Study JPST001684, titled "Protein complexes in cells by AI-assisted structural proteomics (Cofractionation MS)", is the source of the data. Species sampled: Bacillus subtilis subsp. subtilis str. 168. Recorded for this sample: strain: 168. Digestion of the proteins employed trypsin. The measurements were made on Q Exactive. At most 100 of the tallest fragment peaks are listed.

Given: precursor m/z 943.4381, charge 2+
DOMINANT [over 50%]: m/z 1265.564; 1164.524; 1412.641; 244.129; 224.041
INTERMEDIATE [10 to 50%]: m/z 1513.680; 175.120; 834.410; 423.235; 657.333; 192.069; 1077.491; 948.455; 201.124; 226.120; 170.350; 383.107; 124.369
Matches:
- SGVETFTSEYQAYFTR: 0.99
Chemical formula: C85H120N20O29 | Calculated monoisotopic mass: 1884.8530 Da | Mass error: +4.6 ppm | Share of listed intensity explained: 72% | Cleavages seen: 10 of 15 | Source protein: Uncharacterized oxidoreductase YuxG (yuxG, P40747) | Protein positions: 324-339 | Organism: Bacillus subtilis | Precursor neutral mass: 1884.862 Da | Residues the ladder does not order: S1-V3, Y10-Q11, A12-Y13, F14-T15
Fragment matches: {"175.120": "y1", "423.235": "y3", "657.333": "y5", "948.455": "y7", "1077.491": "y8", "1164.524": "y9", "1265.564": "y10", "1412.641": "y11", "1513.680": "y12", "244.129": "b3", "226.120": "b3-H2O"}